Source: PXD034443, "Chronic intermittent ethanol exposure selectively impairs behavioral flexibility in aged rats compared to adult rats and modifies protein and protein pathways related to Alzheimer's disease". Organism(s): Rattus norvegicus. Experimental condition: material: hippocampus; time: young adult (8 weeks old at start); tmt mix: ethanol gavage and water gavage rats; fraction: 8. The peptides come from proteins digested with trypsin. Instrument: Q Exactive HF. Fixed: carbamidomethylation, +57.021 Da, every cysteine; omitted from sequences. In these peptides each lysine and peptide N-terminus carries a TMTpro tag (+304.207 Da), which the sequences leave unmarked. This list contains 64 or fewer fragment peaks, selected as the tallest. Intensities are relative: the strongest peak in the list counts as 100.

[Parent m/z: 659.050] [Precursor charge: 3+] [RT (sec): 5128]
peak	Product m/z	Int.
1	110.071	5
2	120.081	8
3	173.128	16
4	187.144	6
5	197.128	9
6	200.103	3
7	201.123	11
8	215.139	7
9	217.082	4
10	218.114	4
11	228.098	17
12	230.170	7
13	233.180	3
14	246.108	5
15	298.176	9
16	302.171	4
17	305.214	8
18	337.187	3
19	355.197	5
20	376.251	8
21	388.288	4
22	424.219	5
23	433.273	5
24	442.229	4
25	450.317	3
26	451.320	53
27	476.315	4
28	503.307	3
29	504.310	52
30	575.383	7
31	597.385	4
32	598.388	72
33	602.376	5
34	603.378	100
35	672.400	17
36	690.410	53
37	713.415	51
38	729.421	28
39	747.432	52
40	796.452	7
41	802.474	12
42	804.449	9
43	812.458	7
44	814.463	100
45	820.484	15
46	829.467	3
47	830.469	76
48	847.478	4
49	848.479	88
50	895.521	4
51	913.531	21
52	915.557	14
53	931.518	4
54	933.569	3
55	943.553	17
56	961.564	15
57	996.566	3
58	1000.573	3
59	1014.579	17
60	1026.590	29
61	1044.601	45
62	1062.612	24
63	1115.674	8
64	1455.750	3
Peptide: AGAVSGTLTVTDFK
P(correct): 99%
Elemental formula: C76[13C]14H149N17[15N]4O27 | Cleavages seen: 13 of 13 | Precursor neutral mass: 1974.128 Da | Cleavage: one end was not made by the enzyme | Stretches of unproven order: none
Assigned peaks: immonium F at 120.08, TV-CO internal at 173.13, TL-CO internal at 187.14, TL-H2O internal at 197.13, TV internal at 201.12, TL internal at 215.14, TD internal at 217.08, SGT-H2O internal at 228.10, SGT internal at 246.11, TVT internal at 302.17, cleaved tag at 305.21, b1 at 376.25, b2 at 433.27, y1 at 451.32, a3 at 476.32, b3 at 504.31, a4 at 575.38, y2 at 598.39, b4 at 603.38, b5-H2O at 672.40, b5 at 690.41, y3 at 713.42, b6-H2O at 729.42, b6 at 747.43, y4-H2O at 796.45, y4 at 814.46, a7 at 820.48, b7-H2O at 830.47, b7 at 848.48, y5-H2O at 895.52, y5 at 913.53, a8 at 933.57, b8-H2O at 943.55, b8 at 961.56, y6-H2O at 996.57, y6 at 1014.58, b9-H2O at 1044.60, b9 at 1062.61